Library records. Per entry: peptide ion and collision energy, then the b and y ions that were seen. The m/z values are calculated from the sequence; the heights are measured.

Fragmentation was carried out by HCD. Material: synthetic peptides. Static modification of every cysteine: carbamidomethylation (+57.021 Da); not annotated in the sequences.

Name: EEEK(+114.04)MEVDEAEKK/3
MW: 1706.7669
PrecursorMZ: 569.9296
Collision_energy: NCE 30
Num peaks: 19
147.11 130 y1
259.09 110 b2
275.21 230 y2
302.67 50 y5++
360.18 180 y6++
404.25 70 y3
409.72 160 y7++
474.24 100 y8++
475.29 240 y4
539.76 200 y9++
604.33 440 y5
660.83 190 y10++
719.36 999 y6
725.35 140 y11++
789.87 60 y12++
818.43 480 y7
890.36 50 b6
947.47 210 y8
1078.51 120 y9

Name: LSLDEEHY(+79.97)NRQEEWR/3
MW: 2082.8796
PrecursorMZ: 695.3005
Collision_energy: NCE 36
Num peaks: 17
175.12 380 y1
201.12 519 b2
361.20 739 y2
429.23 20 b4
490.24 180 y3
509.25 130 y7++
591.23 170 b9++
619.28 130 y4
630.76 400 y8++
669.28 90 b10++
699.29 659 y9++
747.34 180 y5
763.81 200 y10++
828.33 519 y11++
885.85 999 y12++
942.39 450 y13++
985.91 519 y14++

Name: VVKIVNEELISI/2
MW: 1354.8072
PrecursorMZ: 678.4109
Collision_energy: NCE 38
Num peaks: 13
132.10 390 y1
199.14 130 b2
219.13 999 y2
327.24 80 b3
332.22 40 y3
391.74 40 b7++
440.32 270 b4
456.26 50 b8++
539.39 130 b5
653.43 30 b6
782.48 90 b7
911.52 290 b8
1024.60 160 b9

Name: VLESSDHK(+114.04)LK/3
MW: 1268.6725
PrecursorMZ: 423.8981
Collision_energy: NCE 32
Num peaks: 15
147.11 939 y1
213.16 260 b2
260.20 380 y2
320.20 290 y4++
377.71 130 y5++
421.23 350 y6++
464.75 999 y7++
502.33 609 y3
529.27 759 y8++
585.81 480 y9++
639.39 350 y4
754.42 250 y5
841.45 410 y6
928.48 859 y7
1057.53 130 y8

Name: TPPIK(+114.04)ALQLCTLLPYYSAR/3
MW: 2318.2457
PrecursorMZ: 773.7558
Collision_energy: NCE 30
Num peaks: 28
175.12 20 y1
199.11 90 b2
296.16 20 b3
333.19 20 y3
378.69 140 y6++
409.24 40 b4
418.26 10 b7++
435.23 20 y7++
482.28 40 b8++
496.25 40 y4
538.83 60 b9++
618.84 20 b10++
651.38 30 b5
659.31 50 y5
669.37 40 b11++
722.42 40 b6
725.91 30 b12++
756.37 999 y6
835.50 50 b7
869.45 240 y7
963.56 60 b8
982.54 100 y8
1061.08 40 y17++
1076.65 50 b9
1083.58 120 y9
1236.68 10 b10
1243.61 70 y10
1356.70 30 y11

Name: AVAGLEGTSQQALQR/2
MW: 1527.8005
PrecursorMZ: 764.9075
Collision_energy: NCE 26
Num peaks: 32
171.11 220 b2
175.12 120 y1
242.15 170 b3
299.17 210 b4
303.18 190 y2
412.26 220 b5
416.26 170 y3
487.30 190 y4
494.76 10 y9++
541.30 190 b6
559.28 70 y10++
598.32 50 b7
615.36 170 y5
615.83 60 y11++
644.34 120 y12++
679.85 330 y13++
699.37 50 b8
729.39 20 y14++
743.42 170 y6
786.40 10 b9
830.45 380 y7
914.46 30 b10
931.50 230 y8
988.52 999 y9
1042.52 40 b11
1113.55 40 b12
1117.56 809 y10
1226.64 30 b13
1230.64 90 y11
1287.67 170 y12
1354.70 20 b14
1358.70 130 y13